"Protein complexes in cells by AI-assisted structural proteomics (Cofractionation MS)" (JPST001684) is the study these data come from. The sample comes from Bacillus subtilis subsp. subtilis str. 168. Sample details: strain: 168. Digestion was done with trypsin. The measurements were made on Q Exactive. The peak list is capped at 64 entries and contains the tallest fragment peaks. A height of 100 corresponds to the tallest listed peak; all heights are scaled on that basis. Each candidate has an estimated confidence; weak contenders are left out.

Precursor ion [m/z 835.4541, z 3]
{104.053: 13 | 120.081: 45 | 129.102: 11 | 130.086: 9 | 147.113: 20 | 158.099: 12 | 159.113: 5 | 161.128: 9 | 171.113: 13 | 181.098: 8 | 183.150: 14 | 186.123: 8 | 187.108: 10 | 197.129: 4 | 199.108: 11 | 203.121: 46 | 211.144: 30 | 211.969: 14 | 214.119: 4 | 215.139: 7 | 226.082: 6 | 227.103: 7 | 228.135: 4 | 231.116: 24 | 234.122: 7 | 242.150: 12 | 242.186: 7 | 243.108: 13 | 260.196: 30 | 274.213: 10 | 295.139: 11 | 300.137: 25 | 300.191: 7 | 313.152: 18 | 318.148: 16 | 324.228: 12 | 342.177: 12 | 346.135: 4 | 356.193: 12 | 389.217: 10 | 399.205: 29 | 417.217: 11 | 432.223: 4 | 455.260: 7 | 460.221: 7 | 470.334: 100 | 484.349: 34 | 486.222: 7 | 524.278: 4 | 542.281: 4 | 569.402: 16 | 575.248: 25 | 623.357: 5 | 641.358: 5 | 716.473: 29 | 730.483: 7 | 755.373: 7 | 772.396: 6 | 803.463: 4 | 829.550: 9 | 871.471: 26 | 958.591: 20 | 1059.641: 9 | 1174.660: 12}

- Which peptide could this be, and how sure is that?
  MVSVIQNVPTNFDTDLFIPIIK
Est. probability: 99%

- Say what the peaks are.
    147.113 y_1
  260.196 y_2
  470.334 y_4
  730.483 y_6
  958.591 y_8
  1059.641 y_9
  1174.660 y_10
  231.116 b_2
  318.148 b_3
  417.217 b_4
  772.396 b_7
  871.471 b_8
  129.102 y_1-H2O
  130.086 y_1-NH3
  242.186 y_2-H2O
  300.137 b_3-H2O
  399.205 b_4-H2O
  755.373 b_7-NH3
  203.121 a_2
  159.113 int(VS-CO)
  171.113 int(PT-CO)
  181.098 int(PT-H2O)
  183.150 int(IP-CO)
  186.123 int(NV-CO)
  187.108 int(VS)
  197.129 int(VP)
  199.108 int(PT)
  211.144 int(IP)
  214.119 int(NV)
  242.150 int(IQ)
  243.108 int(QN)
  295.139 int(PTN-H2O)
  300.191 int(SVI)
  313.152 int(PTN)
  324.228 int(IPI)
  342.177 int(QNV)
  356.193 int(IQN)
  455.260 int(VIQN)
  460.221 int(PTNF)
  575.248 int(PTNFD)
  104.053 M immonium
  120.081 F immonium

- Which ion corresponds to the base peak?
  The signal at m/z 470.334 is annotated y_4: the last 4 residues (PIIK), charge 1+.

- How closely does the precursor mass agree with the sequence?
  The theoretical value, m/z 835.4538, yields a relative error of +0.3 ppm.

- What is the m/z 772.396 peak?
  The ion at m/z 772.396 is b_7, corresponding to the first 7 residues (MVSVIQN), charge 1+.

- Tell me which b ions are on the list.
  b2, b3, b4, b7 and b8.